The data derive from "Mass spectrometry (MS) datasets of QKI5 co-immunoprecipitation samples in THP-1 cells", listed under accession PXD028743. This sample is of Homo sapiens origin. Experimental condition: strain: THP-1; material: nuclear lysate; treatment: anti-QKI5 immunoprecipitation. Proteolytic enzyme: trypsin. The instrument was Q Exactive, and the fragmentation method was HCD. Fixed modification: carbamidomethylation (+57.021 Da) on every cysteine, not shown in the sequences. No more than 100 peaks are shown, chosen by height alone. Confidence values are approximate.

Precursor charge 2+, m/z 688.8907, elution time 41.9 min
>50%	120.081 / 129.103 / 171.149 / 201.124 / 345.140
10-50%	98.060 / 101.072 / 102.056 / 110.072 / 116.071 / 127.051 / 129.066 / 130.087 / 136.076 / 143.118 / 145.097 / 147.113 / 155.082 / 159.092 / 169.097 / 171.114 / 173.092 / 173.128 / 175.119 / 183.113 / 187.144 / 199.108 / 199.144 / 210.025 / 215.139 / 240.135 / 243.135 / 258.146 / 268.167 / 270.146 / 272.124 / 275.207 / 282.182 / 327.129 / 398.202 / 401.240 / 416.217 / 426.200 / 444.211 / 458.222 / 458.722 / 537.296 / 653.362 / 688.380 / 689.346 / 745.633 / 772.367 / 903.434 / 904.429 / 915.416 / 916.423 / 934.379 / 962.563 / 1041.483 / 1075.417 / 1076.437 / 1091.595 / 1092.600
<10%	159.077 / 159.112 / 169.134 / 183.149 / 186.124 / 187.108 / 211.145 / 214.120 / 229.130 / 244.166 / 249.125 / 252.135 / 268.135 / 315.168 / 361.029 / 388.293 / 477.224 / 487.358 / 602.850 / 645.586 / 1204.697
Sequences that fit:
#1 ATLENDFVVLKK (firm, 99%)
Mods: none
Molecular formula: C63H105N15O19
Monoisotopic mass: 1375.7711 Da
Intensity explained: 29%
Bond coverage: 8 of 11
Species: Homo sapiens
Observed mass: 1375.767 Da
Annotated peaks: 102.06 [immonium E] | 120.08 [immonium F] | 129.10 [y1-H2O] | 130.09 [y1-NH3] | 145.10 [a2] | 147.11 [y1] | 155.08 [b2-H2O] | 173.09 [b2] | 268.17 [b3-H2O] | 275.21 [y2] | 388.29 [y3] | 458.22 [int TLEN] | 487.36 [y4] | 537.30 [y9-H2O^2] | 602.85 [y10^2] | 653.36 [y11^2] | 962.56 [y8] | 1091.60 [y9] | 1092.60 [y9 isotope] | 1204.70 [y10]